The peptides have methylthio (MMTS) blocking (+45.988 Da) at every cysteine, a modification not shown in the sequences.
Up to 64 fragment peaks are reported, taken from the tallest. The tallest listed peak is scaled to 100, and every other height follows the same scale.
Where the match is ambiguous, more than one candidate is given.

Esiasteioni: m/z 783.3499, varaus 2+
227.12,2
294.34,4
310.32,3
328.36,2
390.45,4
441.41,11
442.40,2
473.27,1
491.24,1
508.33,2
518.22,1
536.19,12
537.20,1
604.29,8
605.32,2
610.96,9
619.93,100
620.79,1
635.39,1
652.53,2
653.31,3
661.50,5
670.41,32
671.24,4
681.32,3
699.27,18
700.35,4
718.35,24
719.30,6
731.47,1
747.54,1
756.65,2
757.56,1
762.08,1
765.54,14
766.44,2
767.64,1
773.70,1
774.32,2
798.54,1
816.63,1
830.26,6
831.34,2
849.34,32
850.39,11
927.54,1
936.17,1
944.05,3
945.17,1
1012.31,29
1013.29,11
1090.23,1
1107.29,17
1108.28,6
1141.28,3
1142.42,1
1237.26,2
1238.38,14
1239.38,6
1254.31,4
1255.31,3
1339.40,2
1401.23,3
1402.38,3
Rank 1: EPTPEYMNYFFK
Assignment confidence: 0.99
Modifications: none; Theoretical neutral mass: 1564.6908 Da; Bonds covered: 8 of 11; Neutral mass: 1564.685 Da
Assigned peaks:
mz,ion
294.34,y2
441.41,y3
604.29,y4
718.35,y5
849.34,y6
1012.31,y7
1238.38,y9
619.93,y9^2+
670.41,y10^2+
328.36,b3
610.96,y9-18^2+
536.19,b5-18
699.27,b6-18
830.26,b7-18
1107.29,b9-18
1254.31,b10-18
774.32,p-18^2+
442.40,y3 isotope
537.20,b5-18 isotope
605.32,y4 isotope
719.30,y5 isotope
831.34,b7-18 isotope
850.39,y6 isotope
1013.29,y7 isotope
1239.38,y9 isotope
1255.31,b10-18 isotope

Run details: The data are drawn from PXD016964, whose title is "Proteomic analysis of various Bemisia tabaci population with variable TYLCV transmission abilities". Sample: Bemisia tabaci. Conditions of this sample: material: whole adult insects; medium: cotton seedlings. Enzymatic digestion was performed using trypsin. Measured on LTQ Orbitrap Velos. Fragment m/z values are accurate only to about 0.5.